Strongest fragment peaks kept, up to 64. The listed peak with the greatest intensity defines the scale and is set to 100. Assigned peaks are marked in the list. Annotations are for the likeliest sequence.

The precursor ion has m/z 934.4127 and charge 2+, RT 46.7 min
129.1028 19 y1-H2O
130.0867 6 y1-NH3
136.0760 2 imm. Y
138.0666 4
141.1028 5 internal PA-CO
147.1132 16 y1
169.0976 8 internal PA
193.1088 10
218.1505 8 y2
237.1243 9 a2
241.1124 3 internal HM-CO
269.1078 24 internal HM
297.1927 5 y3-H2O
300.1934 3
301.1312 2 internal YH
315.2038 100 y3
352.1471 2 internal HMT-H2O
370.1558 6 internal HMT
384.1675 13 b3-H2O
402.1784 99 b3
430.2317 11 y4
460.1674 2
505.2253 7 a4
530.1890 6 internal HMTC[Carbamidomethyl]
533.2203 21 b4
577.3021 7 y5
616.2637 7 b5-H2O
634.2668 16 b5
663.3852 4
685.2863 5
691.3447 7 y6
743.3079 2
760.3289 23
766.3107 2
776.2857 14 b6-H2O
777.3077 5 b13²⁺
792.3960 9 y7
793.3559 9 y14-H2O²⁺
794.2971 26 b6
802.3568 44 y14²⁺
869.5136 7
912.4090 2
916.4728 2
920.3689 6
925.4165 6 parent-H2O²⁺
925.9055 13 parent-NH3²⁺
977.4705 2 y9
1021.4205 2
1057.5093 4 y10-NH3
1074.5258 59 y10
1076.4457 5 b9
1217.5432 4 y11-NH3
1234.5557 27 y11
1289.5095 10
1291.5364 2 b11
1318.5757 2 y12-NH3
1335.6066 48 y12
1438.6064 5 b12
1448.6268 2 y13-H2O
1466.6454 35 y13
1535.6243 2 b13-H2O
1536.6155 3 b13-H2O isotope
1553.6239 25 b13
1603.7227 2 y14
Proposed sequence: TYHMTC[Carbamidomethyl]PGQTNFDPAK [very high]
Molecular formula: C80H118N22O26S2
Calculated monoisotopic mass: 1866.8029 Da
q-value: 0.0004
Protein: Chitin-binding type-2 domain-containing protein (NEMVEDRAFT_v1g180912, A7RQV4)
Taxon: Nematostella vectensis
Measured neutral mass: 1866.811 Da
Peptide ends: one end was not made by the enzyme
Order taken from the database: T1-Y2, G8-Q9

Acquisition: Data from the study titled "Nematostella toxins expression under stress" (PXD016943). Species sampled: Nematostella vectensis. The sample: material: whole polyps (3 females pooled); strain: North Carolina population; treatment: control (20 °C, normal conditions). Protease used: trypsin. MS instrument: Q Exactive | fragmentation: HCD.